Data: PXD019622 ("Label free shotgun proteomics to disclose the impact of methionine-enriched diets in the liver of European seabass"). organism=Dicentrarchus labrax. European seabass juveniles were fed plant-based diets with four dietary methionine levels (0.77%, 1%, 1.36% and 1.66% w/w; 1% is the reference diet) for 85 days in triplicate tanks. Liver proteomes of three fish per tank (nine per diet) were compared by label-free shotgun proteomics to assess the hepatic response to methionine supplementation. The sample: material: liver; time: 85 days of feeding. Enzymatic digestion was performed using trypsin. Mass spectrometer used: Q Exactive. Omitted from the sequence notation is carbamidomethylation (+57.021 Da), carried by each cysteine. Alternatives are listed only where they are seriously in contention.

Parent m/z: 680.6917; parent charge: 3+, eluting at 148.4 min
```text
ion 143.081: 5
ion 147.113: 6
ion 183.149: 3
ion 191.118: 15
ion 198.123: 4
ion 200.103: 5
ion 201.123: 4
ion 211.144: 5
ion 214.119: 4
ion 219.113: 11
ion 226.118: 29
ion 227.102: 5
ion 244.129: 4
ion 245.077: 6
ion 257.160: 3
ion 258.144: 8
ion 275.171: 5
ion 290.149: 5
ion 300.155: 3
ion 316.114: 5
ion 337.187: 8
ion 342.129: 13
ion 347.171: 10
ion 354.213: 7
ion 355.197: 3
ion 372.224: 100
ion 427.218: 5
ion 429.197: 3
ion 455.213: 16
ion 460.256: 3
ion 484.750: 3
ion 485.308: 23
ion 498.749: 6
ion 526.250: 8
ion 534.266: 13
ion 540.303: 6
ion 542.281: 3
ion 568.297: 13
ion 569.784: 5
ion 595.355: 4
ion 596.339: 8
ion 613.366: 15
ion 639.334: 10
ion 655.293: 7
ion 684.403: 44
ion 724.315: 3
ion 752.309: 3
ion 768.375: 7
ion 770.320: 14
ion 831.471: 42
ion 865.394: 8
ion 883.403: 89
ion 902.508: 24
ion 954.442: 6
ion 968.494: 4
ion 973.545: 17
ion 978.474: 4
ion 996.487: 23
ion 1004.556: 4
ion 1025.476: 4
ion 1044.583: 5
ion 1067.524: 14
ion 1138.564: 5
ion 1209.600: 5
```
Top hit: LPEDIAEDIAAAFAQLPQK
Est. probability: 98%
Modified residues: none
Chemical formula: C92H146N22O30
Calculated mass: 2039.0575 Da
Matched intensity: 89%
Backbone bonds with an ion: 16 of 18
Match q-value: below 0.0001
Protein: UDP-glucuronosyltransferase (LOC127376571, A0A8P4K1H8)
Position in protein: 314-332
Observed mass: 2039.053 Da
Residues whose order the peaks leave open: L1-P2, E3-D4
Explained peaks:
```text
ion 143.081: 5 [int. AA]
ion 147.113: 6 [y1]
ion 183.149: 3 [a2]
ion 191.118: 15 [int. AF-28]
ion 198.123: 4 [int. PQ-28]
ion 200.103: 5 [int. AQ]
ion 201.123: 4 [?]
ion 211.144: 5 [b2]
ion 214.119: 4 [int. AAA]
ion 219.113: 11 [int. AF]
ion 226.118: 29 [int. PQ]
ion 227.102: 5 [int. PE]
ion 244.129: 4 [?]
ion 245.077: 6 [int. ED]
ion 257.160: 3 [y2-18]
ion 258.144: 8 [y2-17]
ion 275.171: 5 [y2]
ion 290.149: 5 [int. AAF]
ion 300.155: 3 [int. DIA]
ion 316.114: 5 [int. AED]
ion 337.187: 8 [?]
ion 342.129: 13 [int. PED]
ion 347.171: 10 [int. FAQ]
ion 354.213: 7 [y3-18]
ion 355.197: 3 [y3-17]
ion 372.224: 100 [y3]
ion 427.218: 5 [a4]
ion 429.197: 3 [int. EDIA]
ion 455.213: 16 [b4]
ion 460.256: 3 [int. FAQL]
ion 484.750: 3 [?]
ion 485.308: 23 [y4]
ion 498.749: 6 [?]
ion 526.250: 8 [int. PEDIA]
ion 534.266: 13 [?]
ion 540.303: 6 [a5]
ion 542.281: 3 [?]
ion 568.297: 13 [b5]
ion 569.784: 5 [?]
ion 595.355: 4 [?]
ion 596.339: 8 [y5-17]
ion 613.366: 15 [y5]
ion 639.334: 10 [b6]
ion 655.293: 7 [int. PEDIAE]
ion 684.403: 44 [y6]
ion 724.315: 3 [?]
ion 752.309: 3 [?]
ion 768.375: 7 [b7]
ion 770.320: 14 [?]
ion 831.471: 42 [y7]
ion 865.394: 8 [b8-18]
ion 883.403: 89 [b8]
ion 902.508: 24 [y8]
ion 954.442: 6 [?]
ion 968.494: 4 [a9]
ion 973.545: 17 [y9]
ion 978.474: 4 [b9-18]
ion 996.487: 23 [b9]
ion 1004.556: 4 [?]
ion 1025.476: 4 [?]
ion 1044.583: 5 [y10]
ion 1067.524: 14 [b10]
ion 1138.564: 5 [b11]
ion 1209.600: 5 [b12]
```